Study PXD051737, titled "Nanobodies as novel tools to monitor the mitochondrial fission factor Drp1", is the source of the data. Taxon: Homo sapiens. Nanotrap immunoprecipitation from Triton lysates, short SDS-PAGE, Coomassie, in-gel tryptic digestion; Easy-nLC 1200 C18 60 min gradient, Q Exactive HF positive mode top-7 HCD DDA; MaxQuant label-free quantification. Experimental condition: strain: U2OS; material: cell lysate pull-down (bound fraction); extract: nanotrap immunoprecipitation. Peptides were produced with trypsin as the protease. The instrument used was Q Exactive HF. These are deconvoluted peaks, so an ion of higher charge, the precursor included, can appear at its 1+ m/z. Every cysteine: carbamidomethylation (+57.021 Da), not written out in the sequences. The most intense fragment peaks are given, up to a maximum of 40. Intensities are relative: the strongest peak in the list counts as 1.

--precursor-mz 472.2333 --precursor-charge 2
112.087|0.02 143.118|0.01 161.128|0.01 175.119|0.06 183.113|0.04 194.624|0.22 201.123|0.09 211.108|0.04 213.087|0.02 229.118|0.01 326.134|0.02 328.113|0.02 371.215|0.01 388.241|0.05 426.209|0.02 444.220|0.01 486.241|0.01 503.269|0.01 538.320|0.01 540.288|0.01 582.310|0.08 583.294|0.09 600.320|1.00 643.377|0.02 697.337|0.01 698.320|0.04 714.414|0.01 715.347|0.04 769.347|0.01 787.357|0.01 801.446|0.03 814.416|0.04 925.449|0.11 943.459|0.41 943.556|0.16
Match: EVDPDGRR
P(correct): 0.99
Mods: none; Molecular formula: C37H62N14O15; Calculated monoisotopic mass: 942.4519 Da; Error: +0.1 ppm; Matched intensity: 76%; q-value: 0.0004; Species: Homo sapiens
Assignments: 175.119 is y1; 388.241 is y3; 503.269 is y4; 600.320 is y5; 715.347 is y6; 814.416 is y7; 229.118 is b2; 769.347 is b7; 371.215 is y3-NH3; 486.241 is y4-NH3; 582.310 is y5-H2O; 583.294 is y5-NH3; 697.337 is y6-H2O; 698.320 is y6-NH3; 211.108 is b2-H2O; 326.134 is b3-H2O; 201.123 is a2; 943.459 is prec; 213.087 is internal DP; 328.113 is internal DPD; 426.209 is internal PDGR; 112.087 is imm. R-NH3